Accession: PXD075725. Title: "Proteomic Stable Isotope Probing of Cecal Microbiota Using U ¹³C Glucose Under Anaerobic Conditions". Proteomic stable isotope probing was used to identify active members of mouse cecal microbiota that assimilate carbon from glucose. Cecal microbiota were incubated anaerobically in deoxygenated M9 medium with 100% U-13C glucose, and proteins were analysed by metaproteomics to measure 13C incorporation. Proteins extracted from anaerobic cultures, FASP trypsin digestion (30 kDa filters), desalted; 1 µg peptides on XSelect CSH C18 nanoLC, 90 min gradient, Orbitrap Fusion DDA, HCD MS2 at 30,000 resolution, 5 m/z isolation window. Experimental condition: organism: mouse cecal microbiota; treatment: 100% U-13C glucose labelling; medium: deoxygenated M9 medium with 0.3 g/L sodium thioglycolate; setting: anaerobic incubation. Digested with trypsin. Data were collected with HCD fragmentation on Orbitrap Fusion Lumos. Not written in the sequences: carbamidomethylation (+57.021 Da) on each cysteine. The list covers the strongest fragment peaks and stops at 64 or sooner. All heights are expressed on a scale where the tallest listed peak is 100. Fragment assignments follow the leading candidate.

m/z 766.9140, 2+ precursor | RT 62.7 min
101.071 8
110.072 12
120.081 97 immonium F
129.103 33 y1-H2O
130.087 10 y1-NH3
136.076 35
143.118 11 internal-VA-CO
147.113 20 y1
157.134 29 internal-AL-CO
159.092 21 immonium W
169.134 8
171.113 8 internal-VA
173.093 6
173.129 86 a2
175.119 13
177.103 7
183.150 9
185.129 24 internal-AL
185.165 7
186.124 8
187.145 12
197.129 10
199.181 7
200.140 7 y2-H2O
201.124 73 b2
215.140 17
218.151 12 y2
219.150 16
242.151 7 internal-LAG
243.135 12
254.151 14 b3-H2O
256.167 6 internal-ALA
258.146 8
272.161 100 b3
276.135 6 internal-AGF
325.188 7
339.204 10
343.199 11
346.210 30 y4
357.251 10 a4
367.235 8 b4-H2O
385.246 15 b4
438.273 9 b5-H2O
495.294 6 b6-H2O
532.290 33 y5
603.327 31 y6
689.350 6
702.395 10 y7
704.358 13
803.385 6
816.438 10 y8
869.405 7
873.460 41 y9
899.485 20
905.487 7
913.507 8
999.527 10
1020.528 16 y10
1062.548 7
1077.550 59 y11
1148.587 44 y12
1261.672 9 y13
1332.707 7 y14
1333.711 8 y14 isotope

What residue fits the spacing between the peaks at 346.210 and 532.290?
The gap comes to 186.080. The residue that fits is tryptophan (W), residue mass 186.079.

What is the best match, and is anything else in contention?
TVALAGFGNVAWGAAK
Certainty: 99%

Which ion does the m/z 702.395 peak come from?
The peak at m/z 702.395 is the ion y7, which here means the last 7 residues (VAWGAAK), charge 1+.

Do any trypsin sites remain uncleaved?
No, none.